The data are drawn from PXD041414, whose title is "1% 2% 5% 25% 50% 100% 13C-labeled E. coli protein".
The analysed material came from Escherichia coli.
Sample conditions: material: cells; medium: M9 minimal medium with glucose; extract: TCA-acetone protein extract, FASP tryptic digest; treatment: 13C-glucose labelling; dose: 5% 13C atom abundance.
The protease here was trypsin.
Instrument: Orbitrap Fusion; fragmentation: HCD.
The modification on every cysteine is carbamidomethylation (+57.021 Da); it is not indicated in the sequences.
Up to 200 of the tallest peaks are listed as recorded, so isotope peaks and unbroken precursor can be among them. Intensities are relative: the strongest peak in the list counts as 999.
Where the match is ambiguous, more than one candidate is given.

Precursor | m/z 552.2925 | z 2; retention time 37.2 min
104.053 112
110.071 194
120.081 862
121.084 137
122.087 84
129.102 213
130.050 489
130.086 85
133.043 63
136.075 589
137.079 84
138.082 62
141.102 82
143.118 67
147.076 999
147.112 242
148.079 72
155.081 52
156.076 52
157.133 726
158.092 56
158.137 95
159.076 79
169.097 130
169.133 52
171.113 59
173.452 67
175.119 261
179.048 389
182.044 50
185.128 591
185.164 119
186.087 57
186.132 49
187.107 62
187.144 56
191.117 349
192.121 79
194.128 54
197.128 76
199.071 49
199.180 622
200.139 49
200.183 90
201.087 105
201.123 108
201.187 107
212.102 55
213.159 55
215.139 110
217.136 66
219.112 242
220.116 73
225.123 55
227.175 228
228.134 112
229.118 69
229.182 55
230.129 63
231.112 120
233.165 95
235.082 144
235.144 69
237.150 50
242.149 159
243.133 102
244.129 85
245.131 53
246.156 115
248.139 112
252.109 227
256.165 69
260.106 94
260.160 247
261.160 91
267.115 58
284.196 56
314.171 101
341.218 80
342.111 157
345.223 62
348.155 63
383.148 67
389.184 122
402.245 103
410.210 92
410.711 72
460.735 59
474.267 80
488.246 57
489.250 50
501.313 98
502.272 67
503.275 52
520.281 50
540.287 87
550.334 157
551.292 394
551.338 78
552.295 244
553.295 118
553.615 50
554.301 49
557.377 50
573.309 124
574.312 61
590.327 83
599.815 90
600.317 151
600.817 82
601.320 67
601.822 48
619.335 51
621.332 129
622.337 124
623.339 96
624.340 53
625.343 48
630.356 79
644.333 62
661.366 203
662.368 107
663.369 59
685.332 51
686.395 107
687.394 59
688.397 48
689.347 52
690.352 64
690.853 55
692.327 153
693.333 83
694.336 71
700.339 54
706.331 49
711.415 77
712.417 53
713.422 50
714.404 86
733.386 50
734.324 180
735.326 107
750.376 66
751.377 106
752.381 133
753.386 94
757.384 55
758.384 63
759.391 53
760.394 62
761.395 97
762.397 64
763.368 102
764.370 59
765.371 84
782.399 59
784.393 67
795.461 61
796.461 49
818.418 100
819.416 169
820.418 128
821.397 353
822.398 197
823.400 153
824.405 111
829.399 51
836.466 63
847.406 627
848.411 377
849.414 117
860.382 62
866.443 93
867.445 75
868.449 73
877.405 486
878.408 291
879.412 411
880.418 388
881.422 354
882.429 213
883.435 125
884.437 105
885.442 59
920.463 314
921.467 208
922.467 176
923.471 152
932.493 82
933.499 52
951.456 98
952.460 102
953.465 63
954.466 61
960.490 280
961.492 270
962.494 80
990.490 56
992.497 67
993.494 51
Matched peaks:
a2 199.18
y8 877.41
y8 isotope 878.41
prec++ 552.30
y1 147.11
b2 227.18
y1-H2O 129.10
y6 692.33
immonium M 104.05
y7 763.37
a2 isotope 200.18
y1-NH3 130.09
y6 isotope 693.33
b3 341.22
y6 2nd isotope 694.34
y4-H2O 502.27
y8-NH3 860.38
y7 isotope 764.37
y9 990.49
y4 520.28
Peptide: LLNAGDELMK
How sure: 65%
Not ruled out: none